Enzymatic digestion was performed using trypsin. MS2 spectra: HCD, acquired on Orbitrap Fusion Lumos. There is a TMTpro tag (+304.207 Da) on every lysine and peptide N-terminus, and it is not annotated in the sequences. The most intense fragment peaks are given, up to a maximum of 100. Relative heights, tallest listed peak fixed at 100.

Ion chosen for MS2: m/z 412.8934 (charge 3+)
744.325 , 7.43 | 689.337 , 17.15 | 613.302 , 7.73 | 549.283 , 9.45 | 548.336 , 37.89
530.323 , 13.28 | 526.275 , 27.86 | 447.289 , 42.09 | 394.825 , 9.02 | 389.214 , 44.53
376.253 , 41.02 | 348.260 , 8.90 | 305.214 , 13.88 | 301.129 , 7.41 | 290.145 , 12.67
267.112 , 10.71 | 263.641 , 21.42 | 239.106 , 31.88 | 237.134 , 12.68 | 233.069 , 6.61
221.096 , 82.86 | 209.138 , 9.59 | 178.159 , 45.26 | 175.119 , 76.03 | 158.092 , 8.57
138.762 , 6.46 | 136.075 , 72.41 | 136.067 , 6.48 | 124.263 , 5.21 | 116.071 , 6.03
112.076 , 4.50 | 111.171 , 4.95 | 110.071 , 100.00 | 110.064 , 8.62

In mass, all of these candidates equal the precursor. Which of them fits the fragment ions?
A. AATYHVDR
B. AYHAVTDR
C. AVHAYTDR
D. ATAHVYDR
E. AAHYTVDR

Candidate A, AATYHVDR. The number of matched b and y ions is 9 for A, 3 for B, 3 for C, 5 for D and 5 for E.

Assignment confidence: almost certain
Fragment matches: imm H 110.071; imm Y 136.075; y1-NH3 158.092; y1 175.119; internal HV-CO 209.138; internal HV 237.134; y4²⁺ 263.641; y2 290.145; internal YH 301.129; whole tag 305.214; a1 348.260; b1 376.253; y3 389.214; b2 447.289; y4 526.275; b3-H2O 530.323; b3 548.336; y5 689.337